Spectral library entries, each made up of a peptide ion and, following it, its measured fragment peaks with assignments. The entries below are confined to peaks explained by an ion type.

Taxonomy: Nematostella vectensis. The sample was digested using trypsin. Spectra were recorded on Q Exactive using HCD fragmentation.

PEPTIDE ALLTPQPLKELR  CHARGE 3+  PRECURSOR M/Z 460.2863
101.07 / 13 imm Q
102.06 / 5 imm E
157.13 / 100 a(2)
175.12 / 16 y(1)
185.13 / 31 b(2)
187.14 / 15 LT-CO internal
198.12 / 14 PQ-CO internal
215.14 / 14 LT internal
226.12 / 53 PQ internal
288.20 / 20 y(2)
378.24 / 10 y(6)(2+)
433.27 / 12 y(7)-H2O(2+)
433.76 / 18 y(7)-NH3(2+)
490.80 / 50 y(8)(2+)
541.32 / 28 y(9)(2+)
545.35 / 5 y(4)
588.86 / 10 y(10)-H2O(2+)
597.86 / 5 y(10)(2+)
755.48 / 82 y(6)
883.53 / 7 y(7)
980.59 / 19 y(8)
Reliability: 99%